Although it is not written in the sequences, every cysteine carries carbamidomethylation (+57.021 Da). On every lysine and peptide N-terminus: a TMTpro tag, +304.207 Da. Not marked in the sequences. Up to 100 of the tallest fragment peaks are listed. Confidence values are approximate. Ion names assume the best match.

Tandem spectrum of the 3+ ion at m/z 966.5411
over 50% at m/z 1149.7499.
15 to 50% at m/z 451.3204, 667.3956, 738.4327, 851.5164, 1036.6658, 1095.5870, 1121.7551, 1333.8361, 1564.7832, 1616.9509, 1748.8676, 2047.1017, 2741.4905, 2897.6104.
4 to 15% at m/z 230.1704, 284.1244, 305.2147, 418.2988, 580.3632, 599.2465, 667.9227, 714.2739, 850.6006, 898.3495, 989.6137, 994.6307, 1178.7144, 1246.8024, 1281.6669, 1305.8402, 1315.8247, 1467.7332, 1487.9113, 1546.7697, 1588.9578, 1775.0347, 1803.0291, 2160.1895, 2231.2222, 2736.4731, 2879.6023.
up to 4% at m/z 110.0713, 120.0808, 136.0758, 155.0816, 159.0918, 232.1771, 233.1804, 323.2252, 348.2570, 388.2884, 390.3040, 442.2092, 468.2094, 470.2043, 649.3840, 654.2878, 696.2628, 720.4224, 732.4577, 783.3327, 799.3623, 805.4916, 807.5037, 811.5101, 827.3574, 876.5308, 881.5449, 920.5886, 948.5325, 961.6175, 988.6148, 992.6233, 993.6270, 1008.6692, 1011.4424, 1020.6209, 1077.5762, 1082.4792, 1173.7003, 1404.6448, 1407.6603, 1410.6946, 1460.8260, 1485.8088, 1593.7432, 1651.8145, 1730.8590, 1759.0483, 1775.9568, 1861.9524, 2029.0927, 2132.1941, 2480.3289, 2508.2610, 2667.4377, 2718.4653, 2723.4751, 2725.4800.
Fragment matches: 155.0816 internal PG, 159.0918 immonium W, 284.1244 internal PGE, 305.2147 tag ion, 390.3040 a_1, 418.2988 b_1, 451.3204 y_1, 468.2094 internal PSPGE, 470.2043 internal PGEW, 580.3632 y_2, 599.2465 internal PGEWE, 649.3840 y_3-H2O, 654.2878 internal PSPGEW, 667.3956 y_3, 714.2739 internal PGEWED, 720.4224 y_4-H2O, 732.4577 internal KDAL, 738.4327 y_4, 850.6006 b_2, 851.5164 y_5, 948.5325 y_6-H2O, 1008.6692 a_4, 1036.6658 b_4, 1077.5762 y_7-H2O, 1095.5870 y_7, 1121.7551 a_5, 1149.7499 b_5, 1246.8024 b_6, 1281.6669 y_8, 1305.8402 a_7, 1315.8247 b_7-H2O, 1333.8361 b_7, 1467.7332 y_10, 1487.9113 b_9, 1546.7697 y_11-H2O, 1564.7832 y_11, 1588.9578 a_10, 1616.9509 b_10, 1651.8145 y_12, 1730.8590 y_13-H2O, 1748.8676 y_13, 1775.0347 a_11, 1803.0291 b_11, 1861.9524 y_14, 2029.0927 b_13-H2O, 2047.1017 b_13, 2132.1941 a_14, 2160.1895 b_14, 2231.2222 b_15, 2480.3289 y_17, 2897.6104 parent
Best hit: IKDALPSPGEWEDLASEK
Estimated confidence: 0.99
Mods: only the fixed ones; Chemical formula: C112[13C]21H212N24[15N]6O40; Calculated mass: 2896.6004 Da; Precursor error: +0.4 ppm; Intensity explained: 77%; Cleavages seen: 15 of 17; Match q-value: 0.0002; Neutral mass: 2896.601 Da

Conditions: The material is from Rattus norvegicus. Experimental condition: material: hippocampus; time: young adult (8 weeks old at start); tmt mix: ethanol gavage and water gavage rats; fraction: 3. Proteolytic enzyme: trypsin. MS used: Q Exactive HF.